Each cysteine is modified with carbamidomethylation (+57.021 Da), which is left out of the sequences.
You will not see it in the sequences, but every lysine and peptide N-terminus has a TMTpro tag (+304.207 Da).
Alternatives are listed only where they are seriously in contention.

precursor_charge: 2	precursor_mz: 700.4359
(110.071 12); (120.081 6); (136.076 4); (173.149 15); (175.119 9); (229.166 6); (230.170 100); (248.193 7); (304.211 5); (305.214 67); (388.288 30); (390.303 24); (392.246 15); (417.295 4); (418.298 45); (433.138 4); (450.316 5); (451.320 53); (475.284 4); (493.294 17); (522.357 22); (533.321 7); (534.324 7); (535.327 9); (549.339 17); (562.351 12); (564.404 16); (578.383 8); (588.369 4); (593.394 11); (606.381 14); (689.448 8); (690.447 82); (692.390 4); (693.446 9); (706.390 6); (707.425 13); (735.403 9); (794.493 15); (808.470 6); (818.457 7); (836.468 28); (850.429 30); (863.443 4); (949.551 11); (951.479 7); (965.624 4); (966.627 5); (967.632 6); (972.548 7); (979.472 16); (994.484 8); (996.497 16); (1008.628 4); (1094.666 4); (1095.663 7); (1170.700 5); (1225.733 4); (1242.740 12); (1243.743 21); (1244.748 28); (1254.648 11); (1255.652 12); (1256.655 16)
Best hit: STITEIK
Probability correct: 0.80
Competing matches: STLTELK 0.15
Assigned peaks under the best match: 305.214 cleaved tag | 392.246 b1 | 451.320 y1 | 475.284 b2-H2O | 493.294 b2 | 564.404 y2 | 578.383 a3 | 588.369 b3-H2O | 606.381 b3 | 693.446 y3 | 707.425 b4 | 794.493 y4 | 808.470 a5 | 818.457 b5-H2O | 836.468 b5 | 949.551 b6 | 1008.628 y6
Probable co-eluting peptide: LMGEDEKPAAK/3 at m/z 701.08, with 522.357 y2 | 549.339 b2 | 593.394 y3 | 690.447 y4 | 735.403 b4 | 850.429 b5 | 979.472 b6

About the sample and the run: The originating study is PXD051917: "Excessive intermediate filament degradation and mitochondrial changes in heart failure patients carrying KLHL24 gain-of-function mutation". Source organism: Homo sapiens. Protein digestion was performed with trypsin. Mass spectrometer: Orbitrap Exploris 480. Fragmentation method: HCD.